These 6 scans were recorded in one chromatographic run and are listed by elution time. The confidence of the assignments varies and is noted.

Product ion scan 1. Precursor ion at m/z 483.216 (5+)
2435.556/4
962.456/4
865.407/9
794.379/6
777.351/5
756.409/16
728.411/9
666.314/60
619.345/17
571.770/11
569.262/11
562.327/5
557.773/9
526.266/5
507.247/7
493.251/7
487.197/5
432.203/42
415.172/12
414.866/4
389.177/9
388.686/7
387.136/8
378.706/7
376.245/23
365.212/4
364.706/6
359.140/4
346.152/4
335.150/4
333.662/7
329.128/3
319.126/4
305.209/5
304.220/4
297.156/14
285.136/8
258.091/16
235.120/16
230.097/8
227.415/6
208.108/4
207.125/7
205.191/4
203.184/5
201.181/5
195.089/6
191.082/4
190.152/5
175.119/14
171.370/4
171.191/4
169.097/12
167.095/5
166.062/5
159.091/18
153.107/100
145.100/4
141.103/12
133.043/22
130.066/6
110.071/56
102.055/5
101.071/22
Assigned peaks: 101.07 imm(Q) | 102.06 imm(E) | 110.07 imm(H) | 133.04 imm(C(cam)) | 141.10 int. PA-CO | 159.09 imm(W) | 169.10 int. PA | 175.12 y1 | 195.09 int. GH | 207.13 int. HP-CO | 230.10 int. PC[+57.0215]-CO | 235.12 int. HP | 258.09 int. PC[+57.0215] | 285.14 y4^2 | 297.16 int. PAQ | 329.13 int. C[+57.0215]PA | 333.66 y5^2 | 335.15 y2 | 376.25 b1 | 378.71 b4^2 | 387.14 int. PC[+57.0215]E | 389.18 y6-NH3^2 | 415.17 y3-NH3 | 432.20 y3 | 507.25 b6^2 | 562.33 b2 | 569.26 y4 | 571.77 b7^2 | 619.35 b3 | 666.31 y5 | 728.41 a4 | 756.41 b4 | 777.35 y6-NH3 | 794.38 y6 | 865.41 y7 | 962.46 y8
Shortlist:
- [+304.2054]-AWGHPC[+57.0215]EM[+15.9949]C[+57.0215]PAQPHPC[+57.0215]R picked at isotope +1 (98%)
Mods: an iTRAQ 8-plex tag on the N-terminus, carbamidomethylation on C6, oxidation on M8, carbamidomethylation on C9 and carbamidomethylation on C16
Intensity explained: 69%
Backbone bonds with an ion: 14 of 16
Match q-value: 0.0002

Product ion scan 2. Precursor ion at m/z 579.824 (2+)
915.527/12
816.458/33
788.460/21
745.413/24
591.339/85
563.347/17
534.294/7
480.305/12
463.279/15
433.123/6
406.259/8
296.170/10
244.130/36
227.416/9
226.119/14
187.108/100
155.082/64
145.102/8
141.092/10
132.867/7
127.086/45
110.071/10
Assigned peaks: 127.09 int. PG-CO | 155.08 int. PG | 187.11 y2 | 226.12 y3-H2O | 244.13 y3 | 406.26 b1 | 463.28 b2 | 563.35 a3 | 591.34 b3 | 745.41 b5 | 788.46 a6 | 816.46 b6 | 915.53 b7
Shortlist:
- [+304.2054]-TGQPGAVGPA (99%)
Mods: an iTRAQ 8-plex tag on the N-terminus
Intensity explained: 86%
Backbone bonds with an ion: 7 of 9
Specificity: one end was not made by the enzyme

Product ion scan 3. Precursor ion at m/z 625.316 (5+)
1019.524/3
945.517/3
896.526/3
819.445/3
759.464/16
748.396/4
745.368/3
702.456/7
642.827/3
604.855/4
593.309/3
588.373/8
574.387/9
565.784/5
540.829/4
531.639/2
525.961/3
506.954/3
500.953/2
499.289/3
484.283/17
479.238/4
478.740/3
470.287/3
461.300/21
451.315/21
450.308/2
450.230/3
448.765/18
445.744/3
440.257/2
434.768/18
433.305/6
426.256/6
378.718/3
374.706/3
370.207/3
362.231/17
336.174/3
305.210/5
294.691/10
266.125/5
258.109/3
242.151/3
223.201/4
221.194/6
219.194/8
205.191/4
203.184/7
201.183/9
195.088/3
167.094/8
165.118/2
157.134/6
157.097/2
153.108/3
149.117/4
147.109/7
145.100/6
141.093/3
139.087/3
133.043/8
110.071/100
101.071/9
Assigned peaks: 101.07 imm(Q) | 110.07 imm(H) | 133.04 imm(C(cam)) | 294.69 y2^2 | 305.21 tag ion | 374.71 y3^2 | 433.31 y1-H2O | 445.74 y5^2 | 451.32 y1 | 588.37 y2 | 748.40 y3 | 819.45 y4
Shortlist:
- [+304.2054]-YEQQ[+0.9840]EFC[+57.0215]GLLTSTTGPLAAC[+57.0215]HK[+304.2054] picked at isotope +2 (15%)
- [+304.2054]-YEQ[+0.9840]QEFC[+57.0215]GLLTSTTGPLAAC[+57.0215]HK[+304.2054] picked at isotope +2 (15%)
- [+304.2054]-YEQQEFC[+57.0215]GLLTSTTGPLAAC[+57.0215]HK[+304.2054] picked at isotope +3 (10%)
The 1 Da shift has two readings: isotope or deamidation.

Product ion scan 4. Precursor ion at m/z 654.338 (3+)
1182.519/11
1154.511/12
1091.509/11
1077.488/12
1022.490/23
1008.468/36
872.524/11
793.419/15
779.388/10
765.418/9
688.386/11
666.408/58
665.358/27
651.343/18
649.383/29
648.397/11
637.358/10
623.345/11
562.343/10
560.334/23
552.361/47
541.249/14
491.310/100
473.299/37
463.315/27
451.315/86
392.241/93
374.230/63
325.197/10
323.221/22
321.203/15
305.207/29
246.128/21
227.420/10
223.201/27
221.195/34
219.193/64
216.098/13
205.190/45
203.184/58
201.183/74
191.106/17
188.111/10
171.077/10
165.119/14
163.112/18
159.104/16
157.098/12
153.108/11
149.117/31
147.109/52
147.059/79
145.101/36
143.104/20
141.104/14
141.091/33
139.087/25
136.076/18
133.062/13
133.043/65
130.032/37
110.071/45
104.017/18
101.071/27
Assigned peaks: 101.07 imm(Q) | 133.04 imm(C(cam)) | 325.20 y3-NH3^2 | 392.24 b1 | 451.32 y1 | 463.32 a2 | 473.30 b2-H2O | 491.31 b2 | 552.36 y2 | 637.36 a3 | 648.40 y3-H2O | 649.38 y3-NH3 | 665.36 b3 | 666.41 y3 | 765.42 a4 | 793.42 b4 | 1022.49 b7 | 1182.52 b8
Shortlist:
- [+304.2054]-SVC[+71.0371]QGGDC[+57.0215]INTK[+304.2054] (75%)

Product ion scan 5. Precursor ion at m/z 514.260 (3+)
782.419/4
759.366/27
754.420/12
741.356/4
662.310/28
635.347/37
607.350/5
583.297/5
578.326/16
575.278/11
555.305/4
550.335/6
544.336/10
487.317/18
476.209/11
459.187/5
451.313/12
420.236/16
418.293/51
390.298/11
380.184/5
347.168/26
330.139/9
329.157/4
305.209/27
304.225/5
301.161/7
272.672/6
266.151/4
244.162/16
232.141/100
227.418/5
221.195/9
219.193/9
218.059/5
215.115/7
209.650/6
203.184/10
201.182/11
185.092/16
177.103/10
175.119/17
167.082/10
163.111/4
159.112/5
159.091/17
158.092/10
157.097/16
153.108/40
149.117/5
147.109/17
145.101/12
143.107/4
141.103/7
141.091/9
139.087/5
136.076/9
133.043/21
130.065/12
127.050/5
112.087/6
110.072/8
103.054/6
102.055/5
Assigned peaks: 102.06 imm(E) | 112.09 imm(R-NH3) | 133.04 imm(C(cam)) | 157.10 int. PS-CO | 158.09 y1-NH3 | 167.08 int. PS-H2O | 175.12 y1 | 185.09 int. PS | 215.12 y2-NH3 | 218.06 int. C[+57.0215]G | 232.14 y2 | 329.16 y3-H2O | 330.14 y3-NH3 | 347.17 y3 | 380.18 y7^2 | 390.30 a1 | 418.29 b1 | 459.19 y4-NH3 | 476.21 y4 | 550.34 a2 | 575.28 y5 | 578.33 b2 | 607.35 a3 | 635.35 b3 | 662.31 y6 | 741.36 y7-H2O | 754.42 a4 | 759.37 y7 | 782.42 b4
Shortlist:
- [+304.2054]-LC[+57.0215]GFPSVEN[+0.9840]GR (99%)
Mods: an iTRAQ 8-plex tag on the N-terminus, carbamidomethylation on C2 and deamidation on N9
Intensity explained: 58%
Backbone bonds with an ion: 10 of 10
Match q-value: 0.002

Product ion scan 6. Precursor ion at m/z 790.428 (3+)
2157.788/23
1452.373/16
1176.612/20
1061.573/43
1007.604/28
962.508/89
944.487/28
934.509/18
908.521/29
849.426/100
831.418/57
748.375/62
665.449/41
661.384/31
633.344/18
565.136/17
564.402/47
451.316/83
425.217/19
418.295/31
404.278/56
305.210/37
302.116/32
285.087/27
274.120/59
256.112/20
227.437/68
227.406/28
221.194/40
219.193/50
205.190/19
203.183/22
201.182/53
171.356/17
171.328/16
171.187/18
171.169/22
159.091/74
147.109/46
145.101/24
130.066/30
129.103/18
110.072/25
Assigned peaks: 159.09 imm(W) | 305.21 tag ion | 404.28 b1 | 451.32 y1 | 564.40 y2 | 633.34 b3 | 665.45 y3 | 748.38 b4 | 831.42 b5-H2O | 849.43 b5 | 908.52 y5 | 934.51 a6 | 944.49 b6-H2O | 962.51 b6 | 1007.60 y6 | 1061.57 b7 | 1176.61 b8
Shortlist:
- [+304.2054]-VNDDTIVN[+0.9840]WVNETLK[+304.2054] (90%)
Mods: an iTRAQ 8-plex tag on the N-terminus, deamidation on N8 and an iTRAQ 8-plex tag on K15
Intensity explained: 52%
Backbone bonds with an ion: 12 of 14

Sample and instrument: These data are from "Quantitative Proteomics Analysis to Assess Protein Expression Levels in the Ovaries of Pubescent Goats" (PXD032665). Origin (species): Capra hircus. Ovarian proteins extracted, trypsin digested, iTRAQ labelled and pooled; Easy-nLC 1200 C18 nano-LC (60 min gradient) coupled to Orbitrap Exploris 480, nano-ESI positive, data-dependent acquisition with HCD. Sample details: strain: Anhui white goat; material: ovary; itraq mix: prepubertal and pubertal ovaries. Proteins were digested with trypsin.